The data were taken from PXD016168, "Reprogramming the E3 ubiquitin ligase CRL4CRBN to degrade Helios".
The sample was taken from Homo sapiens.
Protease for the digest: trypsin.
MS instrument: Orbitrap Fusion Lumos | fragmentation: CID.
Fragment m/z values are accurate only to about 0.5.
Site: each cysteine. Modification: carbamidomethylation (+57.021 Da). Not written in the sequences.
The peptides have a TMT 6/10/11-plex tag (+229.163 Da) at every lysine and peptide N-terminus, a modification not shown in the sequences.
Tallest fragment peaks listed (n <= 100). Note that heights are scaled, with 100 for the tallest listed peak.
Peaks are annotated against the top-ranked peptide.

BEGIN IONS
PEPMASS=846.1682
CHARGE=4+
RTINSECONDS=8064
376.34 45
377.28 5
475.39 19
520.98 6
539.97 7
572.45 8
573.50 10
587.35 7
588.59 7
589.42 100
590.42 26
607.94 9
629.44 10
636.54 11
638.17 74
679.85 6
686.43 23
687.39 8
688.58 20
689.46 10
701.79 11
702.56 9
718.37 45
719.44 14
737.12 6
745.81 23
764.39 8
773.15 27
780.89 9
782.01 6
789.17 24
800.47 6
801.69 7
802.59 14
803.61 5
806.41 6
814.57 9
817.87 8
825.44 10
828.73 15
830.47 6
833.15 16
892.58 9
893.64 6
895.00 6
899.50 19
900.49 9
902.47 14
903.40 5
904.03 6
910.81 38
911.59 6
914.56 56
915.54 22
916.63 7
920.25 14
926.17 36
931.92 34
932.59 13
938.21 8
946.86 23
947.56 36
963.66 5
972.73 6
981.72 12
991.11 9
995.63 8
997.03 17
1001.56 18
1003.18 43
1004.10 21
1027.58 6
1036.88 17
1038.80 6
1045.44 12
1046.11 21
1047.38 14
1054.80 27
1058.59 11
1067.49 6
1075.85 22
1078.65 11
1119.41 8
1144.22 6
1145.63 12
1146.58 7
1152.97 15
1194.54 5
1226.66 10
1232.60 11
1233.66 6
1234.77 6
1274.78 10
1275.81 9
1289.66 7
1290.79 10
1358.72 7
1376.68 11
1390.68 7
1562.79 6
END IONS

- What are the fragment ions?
  y1 376.34
y2 475.39
y3 589.42
y4 688.58
y5 802.59
y7 1078.65
y7²⁺ 539.97
y9 1274.78
y9²⁺ 638.17
y12²⁺ 789.17
y14²⁺ 910.81
y16²⁺ 1047.38
y17²⁺ 1075.85
y18²⁺ 1119.41
b4 718.37
b6 914.56
b7 1001.56
b8 1058.59
b9 1145.63
b10 1232.60
b11 1289.66
b12 1376.68
b13 1562.79
b18²⁺ 1054.80
b22²⁺ 1290.79
y3-NH3 572.45
b12-H2O 1358.72
b13-H2O²⁺ 773.15
b14-H2O²⁺ 830.47
b16-H2O²⁺ 938.21
b17-H2O²⁺ 981.72
y1 iso1 377.28
y3 iso1 590.42
y4 iso1 689.46
b4 iso1 719.44
y5 iso1 803.61
b6 iso1 915.54
b9 iso1 1146.58
b10 iso1 1233.66
y9 iso1 1275.81

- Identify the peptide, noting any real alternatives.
  TEEEPVSGSSGSWDQSSQPVFENVNVK (prob. 0.99)

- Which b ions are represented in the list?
  b4, b6, b7, b8, b9, b10, b11, b12, b13, b18 and b22.

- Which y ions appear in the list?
  y1, y2, y3, y4, y5, y7, y9, y12, y14, y16, y17 and y18.

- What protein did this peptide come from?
  BRCA1-A complex subunit RAP80 (UIMC1, Q96RL1), residues 189 to 215.